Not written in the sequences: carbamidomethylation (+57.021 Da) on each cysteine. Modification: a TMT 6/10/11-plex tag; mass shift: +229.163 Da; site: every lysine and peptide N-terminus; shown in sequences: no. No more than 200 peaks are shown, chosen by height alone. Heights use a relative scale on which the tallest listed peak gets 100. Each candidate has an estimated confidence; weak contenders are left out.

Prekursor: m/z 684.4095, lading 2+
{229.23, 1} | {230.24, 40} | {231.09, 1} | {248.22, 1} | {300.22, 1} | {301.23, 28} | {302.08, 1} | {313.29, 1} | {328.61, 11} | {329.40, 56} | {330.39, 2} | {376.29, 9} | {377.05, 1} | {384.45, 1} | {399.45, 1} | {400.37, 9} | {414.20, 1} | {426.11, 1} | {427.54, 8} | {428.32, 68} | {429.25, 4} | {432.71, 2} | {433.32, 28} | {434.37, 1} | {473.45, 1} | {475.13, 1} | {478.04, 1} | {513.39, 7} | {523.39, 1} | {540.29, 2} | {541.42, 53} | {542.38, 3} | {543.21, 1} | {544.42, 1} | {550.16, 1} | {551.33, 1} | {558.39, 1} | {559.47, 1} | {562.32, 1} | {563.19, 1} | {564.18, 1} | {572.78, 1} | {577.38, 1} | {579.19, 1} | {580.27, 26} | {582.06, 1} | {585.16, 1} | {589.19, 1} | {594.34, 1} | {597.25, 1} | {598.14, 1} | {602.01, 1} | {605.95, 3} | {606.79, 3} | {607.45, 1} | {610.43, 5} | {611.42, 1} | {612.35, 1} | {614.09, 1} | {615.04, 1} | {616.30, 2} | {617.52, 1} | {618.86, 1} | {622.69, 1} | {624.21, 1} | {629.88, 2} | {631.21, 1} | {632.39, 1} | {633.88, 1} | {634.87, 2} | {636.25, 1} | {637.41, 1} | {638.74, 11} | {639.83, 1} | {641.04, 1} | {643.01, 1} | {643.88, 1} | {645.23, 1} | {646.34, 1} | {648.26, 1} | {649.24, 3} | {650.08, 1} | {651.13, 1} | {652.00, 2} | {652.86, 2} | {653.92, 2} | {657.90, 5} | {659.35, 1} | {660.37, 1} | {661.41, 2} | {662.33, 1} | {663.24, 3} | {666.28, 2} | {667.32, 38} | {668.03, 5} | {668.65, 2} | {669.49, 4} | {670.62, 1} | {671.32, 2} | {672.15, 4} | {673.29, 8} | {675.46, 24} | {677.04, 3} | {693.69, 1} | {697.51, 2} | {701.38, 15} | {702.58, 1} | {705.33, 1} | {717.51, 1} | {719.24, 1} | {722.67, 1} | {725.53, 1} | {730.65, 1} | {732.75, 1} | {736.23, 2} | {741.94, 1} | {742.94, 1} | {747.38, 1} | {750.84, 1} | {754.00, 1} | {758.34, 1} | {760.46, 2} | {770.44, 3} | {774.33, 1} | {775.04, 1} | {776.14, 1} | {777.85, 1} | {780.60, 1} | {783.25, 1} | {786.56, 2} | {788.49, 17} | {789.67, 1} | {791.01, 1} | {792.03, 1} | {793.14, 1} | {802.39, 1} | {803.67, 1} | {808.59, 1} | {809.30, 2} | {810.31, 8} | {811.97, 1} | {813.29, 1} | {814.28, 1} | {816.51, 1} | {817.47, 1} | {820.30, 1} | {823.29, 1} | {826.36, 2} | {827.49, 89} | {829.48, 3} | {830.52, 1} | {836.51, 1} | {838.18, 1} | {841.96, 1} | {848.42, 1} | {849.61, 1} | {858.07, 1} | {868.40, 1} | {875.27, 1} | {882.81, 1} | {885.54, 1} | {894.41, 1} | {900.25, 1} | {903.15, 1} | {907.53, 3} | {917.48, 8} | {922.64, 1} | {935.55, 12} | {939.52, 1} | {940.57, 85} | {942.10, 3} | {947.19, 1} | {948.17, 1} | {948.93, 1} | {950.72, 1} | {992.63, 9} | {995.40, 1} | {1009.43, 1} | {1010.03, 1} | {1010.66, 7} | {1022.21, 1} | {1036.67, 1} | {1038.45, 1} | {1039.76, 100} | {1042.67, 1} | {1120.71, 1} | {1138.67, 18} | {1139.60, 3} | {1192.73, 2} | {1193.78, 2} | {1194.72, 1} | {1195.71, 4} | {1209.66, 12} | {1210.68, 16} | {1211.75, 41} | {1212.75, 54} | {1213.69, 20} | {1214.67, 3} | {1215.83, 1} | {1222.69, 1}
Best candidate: VVICSFGK
Est. probability: 99%
Alternatives: none
Formula: C57[13C]8H108N12[15N]2O15S
Theoretical neutral mass: 1366.8048 Da
Precursor mass error: -0.3 ppm
Explained intensity: 60%
Backbone bonds with an ion: 7 of 7
Protein's organism: Paratrimastix pyriformis
Stretches of unproven order: none
Interpreted peaks:
y1	376.29
y2	433.32
y3	580.27
y4	667.32
y5	827.49
y6	940.57
y7	1039.76
b1	329.40
b2	428.32
b3	541.42
b4	701.38
b5	788.49
b6	935.55
b7	992.63
b5-H2O	770.44
b6-H2O	917.48
a1	301.23
a2	400.37
a3	513.39
a5	760.46
a6	907.53
precursor-H2O²⁺	675.46
b2 isotope	429.25
y2 isotope	434.37
b3 isotope	542.38
b5 isotope	789.67

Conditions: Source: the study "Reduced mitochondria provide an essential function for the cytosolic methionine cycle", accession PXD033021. The biological material was derived from Paratrimastix pyriformis. Proteolysis was carried out with trypsin. Instrument: Orbitrap Fusion (fragmentation by CID). Low-resolution MS/MS; allow 0.5 m/z on fragment masses.